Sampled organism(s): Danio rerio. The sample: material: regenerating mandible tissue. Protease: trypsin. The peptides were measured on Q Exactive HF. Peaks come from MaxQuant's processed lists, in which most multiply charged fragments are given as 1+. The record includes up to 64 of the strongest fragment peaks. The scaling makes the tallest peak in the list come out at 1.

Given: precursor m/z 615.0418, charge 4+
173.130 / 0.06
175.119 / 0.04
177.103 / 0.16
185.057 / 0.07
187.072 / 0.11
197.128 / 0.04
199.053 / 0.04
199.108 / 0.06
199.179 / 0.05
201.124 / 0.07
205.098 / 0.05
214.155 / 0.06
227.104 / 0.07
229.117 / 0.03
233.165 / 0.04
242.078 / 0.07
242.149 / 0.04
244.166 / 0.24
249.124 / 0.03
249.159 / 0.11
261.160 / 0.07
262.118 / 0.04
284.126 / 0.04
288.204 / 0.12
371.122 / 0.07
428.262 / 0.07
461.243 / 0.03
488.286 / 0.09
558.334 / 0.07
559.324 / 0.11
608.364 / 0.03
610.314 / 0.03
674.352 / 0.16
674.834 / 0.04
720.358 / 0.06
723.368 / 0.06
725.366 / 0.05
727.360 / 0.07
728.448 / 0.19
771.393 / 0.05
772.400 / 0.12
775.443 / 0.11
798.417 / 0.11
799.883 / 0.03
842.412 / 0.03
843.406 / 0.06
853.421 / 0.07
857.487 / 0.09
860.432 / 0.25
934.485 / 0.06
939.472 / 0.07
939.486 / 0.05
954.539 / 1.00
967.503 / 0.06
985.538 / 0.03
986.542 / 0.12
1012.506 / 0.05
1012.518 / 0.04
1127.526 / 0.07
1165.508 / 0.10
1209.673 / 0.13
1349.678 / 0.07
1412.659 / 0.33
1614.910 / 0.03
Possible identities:
#1 GFGFVTYSSVGEVDAAM[+15.9949]DARPHK - 90%
Modified residues: oxidation on M17; Calculated monoisotopic mass: 2456.1431 Da; Bond coverage: 8 of 22; Protein match: Heterogeneous nuclear ribonucleoprotein A1a isoform X1 (hnrnpa1a, A0A8M9QHJ0); Position in protein: 80-102; Order not fixed by the main ion series: G1-F2, F4-Y7, S9-V10, G11-V13, A15-D18, A19-K23
Peaks accounted for: a2 177.103, b2 205.098, b3 262.118, y5 608.364, y15(2+) 799.883, y16(2+) 843.406, y9 1012.506, y10 1127.526, y13 1412.659